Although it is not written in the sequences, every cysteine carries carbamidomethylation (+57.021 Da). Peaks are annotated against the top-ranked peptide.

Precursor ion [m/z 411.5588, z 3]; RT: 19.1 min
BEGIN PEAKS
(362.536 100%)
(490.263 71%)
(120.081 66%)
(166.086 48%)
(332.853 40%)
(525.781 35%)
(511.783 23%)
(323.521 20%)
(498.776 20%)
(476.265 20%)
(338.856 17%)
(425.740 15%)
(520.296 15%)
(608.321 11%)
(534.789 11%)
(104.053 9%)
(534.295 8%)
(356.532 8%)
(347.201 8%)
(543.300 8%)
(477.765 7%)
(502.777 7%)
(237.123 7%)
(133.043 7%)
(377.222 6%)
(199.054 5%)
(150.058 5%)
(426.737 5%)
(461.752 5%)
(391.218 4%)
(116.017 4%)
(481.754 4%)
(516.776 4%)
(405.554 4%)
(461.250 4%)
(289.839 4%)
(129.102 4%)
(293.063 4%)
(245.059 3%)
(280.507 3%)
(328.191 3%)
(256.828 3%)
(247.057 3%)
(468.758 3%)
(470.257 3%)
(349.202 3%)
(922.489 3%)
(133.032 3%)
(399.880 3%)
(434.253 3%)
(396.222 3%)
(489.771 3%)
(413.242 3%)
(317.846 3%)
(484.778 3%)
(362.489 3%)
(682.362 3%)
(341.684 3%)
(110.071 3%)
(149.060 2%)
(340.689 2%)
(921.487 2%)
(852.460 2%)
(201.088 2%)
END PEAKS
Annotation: 166.086 y1 +F; 237.123 y2 +A; 349.202 b6 2+; 434.253 b8 2+ +VA; 498.776 b9 2+ +E; 534.295 b10 2+ +A; 340.689 b6-NH3 2+; 425.740 b8-NH3 2+; 489.771 b9-H2O 2+; 490.263 b9-NH3 2+; 525.781 b10-NH3 2+; 405.554 precursor-H2O 3+; 201.088 AE internal; 120.081 immonium F
Best match: GGRNRRVAEAF
Confidence in the match: 99%
Alternatives: none in contention
Calculated mass: 1231.6534 Da; Share of listed intensity explained: 40%; Cleavages seen: 4 of 10; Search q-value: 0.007; Organism: Homo sapiens; Observed mass: 1231.655 Da; Order not shown by the fragments: G1-R6, V7-A8

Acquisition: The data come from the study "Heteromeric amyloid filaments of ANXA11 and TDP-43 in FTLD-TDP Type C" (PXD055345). Sample species: Homo sapiens. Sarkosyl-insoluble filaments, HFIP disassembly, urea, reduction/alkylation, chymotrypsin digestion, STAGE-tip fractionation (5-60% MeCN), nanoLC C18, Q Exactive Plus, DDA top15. Conditions of this sample: material: prefrontal cortex, sarkosyl-insoluble filament extract; clinical group: FTLD-TDP type C; extract: sarkosyl-insoluble, chymotrypsin digest; fraction: 4. Protease: chymotrypsin. Spectra were acquired by HCD fragmentation; the instrument was Q Exactive Plus.